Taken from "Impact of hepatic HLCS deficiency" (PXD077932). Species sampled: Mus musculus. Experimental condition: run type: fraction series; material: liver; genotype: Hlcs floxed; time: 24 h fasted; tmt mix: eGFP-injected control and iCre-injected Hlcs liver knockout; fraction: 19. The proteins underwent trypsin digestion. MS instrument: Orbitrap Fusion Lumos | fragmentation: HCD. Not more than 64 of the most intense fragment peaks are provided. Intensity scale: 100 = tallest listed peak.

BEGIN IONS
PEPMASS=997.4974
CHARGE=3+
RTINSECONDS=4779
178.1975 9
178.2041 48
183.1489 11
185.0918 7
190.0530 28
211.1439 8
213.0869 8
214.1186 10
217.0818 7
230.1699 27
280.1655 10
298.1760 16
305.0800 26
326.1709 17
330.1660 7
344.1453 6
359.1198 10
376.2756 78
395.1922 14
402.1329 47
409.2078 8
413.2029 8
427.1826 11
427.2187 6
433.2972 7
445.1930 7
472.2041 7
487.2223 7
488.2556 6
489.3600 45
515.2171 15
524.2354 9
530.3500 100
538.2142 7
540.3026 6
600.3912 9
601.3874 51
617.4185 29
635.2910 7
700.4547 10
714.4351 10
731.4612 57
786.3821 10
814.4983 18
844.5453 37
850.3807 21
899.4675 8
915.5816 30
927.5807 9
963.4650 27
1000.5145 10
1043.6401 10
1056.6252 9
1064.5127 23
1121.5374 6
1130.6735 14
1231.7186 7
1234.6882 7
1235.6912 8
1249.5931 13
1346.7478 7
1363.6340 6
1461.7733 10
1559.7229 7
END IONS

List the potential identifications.
[Acetyl]-M[Oxidation]DPLSELQDDLTLDDTSQALNQLK[TMT6plex]
Conf.: 99%
Runners-up: none found

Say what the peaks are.
y1 +K[TMT6plex]	376.2756
y2 +L	489.3600
y3 +Q	617.4185
y4 +N	731.4612
y5 +L	844.5453
y6 +A	915.5816
y7 +Q	1043.6401
y8 +S	1130.6735
y9 +T	1231.7186
y10 +D	1346.7478
y11 +D	1461.7733
b1 +[Acetyl]-M[Oxidation]	190.0530
b2 +D	305.0800
b3 +P	402.1329
b4 +L	515.2171
y3-NH3	600.3912
y4-NH3	714.4351
a4	487.2223
int PL-CO	183.1489
int DP-CO	185.0918
int PL	211.1439
int DP	213.0869
int SE	217.0818
int PLS-H2O	280.1655
int PLS	298.1760
int DPL	326.1709
int LSE	330.1660
int DDL	344.1453
int QDD	359.1198
int DPLS	413.2029
int PLSE	427.2187
int DDLT	445.1930
int LQDD	472.2041
int PLSEL	540.3026
cleaved tag	230.1699
Further peaks fit a co-eluting peptide: [TMT6plex]-EEM[Oxidation]SQLTGQNSGDVNVEINVAPGK[TMT6plex] (3+, m/z 997.51): y2 433.2972, b2 488.2556, y3 530.3500, y4 601.3874, b3 635.2910, y5 700.4547, y6 814.4983, b5 850.3807, y7 927.5807, b6 963.4650, y8 1056.6252, b7 1064.5127, b8 1121.5374, b9 1249.5931, b10 1363.6340